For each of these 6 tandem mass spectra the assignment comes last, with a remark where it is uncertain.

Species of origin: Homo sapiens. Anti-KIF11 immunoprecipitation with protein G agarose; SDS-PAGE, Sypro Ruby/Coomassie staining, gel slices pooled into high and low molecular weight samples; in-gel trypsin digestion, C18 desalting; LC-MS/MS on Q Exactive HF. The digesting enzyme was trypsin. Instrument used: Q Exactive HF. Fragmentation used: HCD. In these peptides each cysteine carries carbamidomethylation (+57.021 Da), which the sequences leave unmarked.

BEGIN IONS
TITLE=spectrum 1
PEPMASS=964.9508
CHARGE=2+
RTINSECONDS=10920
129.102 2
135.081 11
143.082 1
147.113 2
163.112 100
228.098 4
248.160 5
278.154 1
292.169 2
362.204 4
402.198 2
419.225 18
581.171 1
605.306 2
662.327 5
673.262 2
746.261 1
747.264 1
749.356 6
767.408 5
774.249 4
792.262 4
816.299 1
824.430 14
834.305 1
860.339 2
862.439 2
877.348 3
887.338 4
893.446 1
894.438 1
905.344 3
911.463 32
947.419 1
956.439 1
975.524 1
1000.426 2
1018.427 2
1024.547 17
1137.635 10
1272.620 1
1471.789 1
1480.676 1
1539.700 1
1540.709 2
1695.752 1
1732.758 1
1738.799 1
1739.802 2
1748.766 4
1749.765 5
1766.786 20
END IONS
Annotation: 129.102 [y1-H2O], 147.113 [y1], 278.154 [y2], 662.327 [y11-NH3²⁺], 877.348 [a8], 887.338 [b8-H2O], 893.446 [y7-H2O], 894.438 [y7-NH3], 905.344 [b8], 911.463 [y7], 956.439 [parent-NH3²⁺], 1000.426 [b9-H2O], 1018.427 [b9], 1024.547 [y8]
Proposed sequence: EQDSESQTLDKVYQMK (good, 90%)
Modifications: none; Formula: C80H129N21O32S; Mass error: +1.9 ppm; Intensity explained: 23%; From protein: Caspase-8 (CASP8, Q14790); Neutral mass: 1927.887 Da

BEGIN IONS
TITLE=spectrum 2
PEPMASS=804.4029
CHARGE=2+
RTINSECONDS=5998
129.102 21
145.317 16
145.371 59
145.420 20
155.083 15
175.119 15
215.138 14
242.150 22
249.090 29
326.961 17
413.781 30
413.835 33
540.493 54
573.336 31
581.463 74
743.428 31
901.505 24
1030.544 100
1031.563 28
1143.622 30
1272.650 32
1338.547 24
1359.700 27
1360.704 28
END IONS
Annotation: 175.119 [y1], 249.090 [b2], 573.336 [y5], 901.505 [y8], 1030.544 [y9], 1143.622 [y10], 1272.650 [y11], 1359.700 [y12], 1360.704 [y12 isotope]
Proposed sequence: M(ox)TSEIETNIVAVER (good, 90%)
Modifications: oxidation on M1; Formula: C66H114N18O26S; Mass error: +2.5 ppm; Intensity explained: 41%; From protein: ATP-binding cassette sub-family C member 2 (ABCC2, Q92887); Neutral mass: 1606.791 Da

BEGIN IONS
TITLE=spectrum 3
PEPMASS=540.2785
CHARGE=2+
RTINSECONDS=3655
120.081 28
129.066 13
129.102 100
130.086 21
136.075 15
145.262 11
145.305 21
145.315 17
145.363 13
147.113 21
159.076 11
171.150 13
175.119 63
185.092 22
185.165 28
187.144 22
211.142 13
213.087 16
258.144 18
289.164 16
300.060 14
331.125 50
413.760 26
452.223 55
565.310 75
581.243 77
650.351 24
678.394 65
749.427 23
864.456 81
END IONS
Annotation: -
Proposed sequence: unassigned
Neutral mass: 1078.542 Da

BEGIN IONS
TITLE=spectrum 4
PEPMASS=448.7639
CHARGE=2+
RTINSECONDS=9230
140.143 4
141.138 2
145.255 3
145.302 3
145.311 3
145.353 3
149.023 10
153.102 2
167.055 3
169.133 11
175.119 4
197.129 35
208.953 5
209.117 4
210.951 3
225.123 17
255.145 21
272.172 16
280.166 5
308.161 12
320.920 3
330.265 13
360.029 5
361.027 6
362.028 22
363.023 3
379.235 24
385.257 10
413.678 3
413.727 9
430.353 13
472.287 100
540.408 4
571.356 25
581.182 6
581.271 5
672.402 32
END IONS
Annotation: 169.133 [a2], 175.119 [y1], 197.129 [b2], 255.145 [y2-NH3], 272.172 [y2], 472.287 [y4]
Proposed sequence: VPLDLSPR (speculative, 35%)
Neutral mass: 895.513 Da

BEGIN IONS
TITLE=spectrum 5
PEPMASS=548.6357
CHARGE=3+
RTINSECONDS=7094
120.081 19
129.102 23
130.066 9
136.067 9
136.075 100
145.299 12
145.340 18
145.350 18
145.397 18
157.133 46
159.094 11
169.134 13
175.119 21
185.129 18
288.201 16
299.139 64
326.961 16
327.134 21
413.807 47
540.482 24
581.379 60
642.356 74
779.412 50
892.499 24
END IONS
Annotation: 136.075 [imm(Y)], 157.133 [a2], 175.119 [y1], 185.129 [b2], 288.201 [y2], 299.139 [internal YY-CO], 327.134 [internal YY], 642.356 [y5], 779.412 [y6], 892.499 [y7]
Proposed sequence: ALYYLQIHPQELR (good, 95%)
Modifications: none; Formula: C77H118N20O20; Mass error: +1.3 ppm; Intensity explained: 59%; From protein: DNA damage-binding protein 1 (DDB1, Q16531); Neutral mass: 1642.885 Da

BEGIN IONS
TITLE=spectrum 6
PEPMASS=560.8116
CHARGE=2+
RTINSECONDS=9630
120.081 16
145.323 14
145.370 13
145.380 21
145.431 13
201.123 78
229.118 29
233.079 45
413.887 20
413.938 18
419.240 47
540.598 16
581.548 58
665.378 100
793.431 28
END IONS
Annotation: 120.081 [imm(F)], 201.123 [a2], 229.118 [b2], 419.240 [y3], 665.378 [y5], 793.431 [y6]
Proposed sequence: DIVQFVPFR (good, 85%)
Modifications: none; Formula: C54H81N13O13; Mass error: +0.9 ppm; Intensity explained: 58%; Neutral mass: 1119.609 Da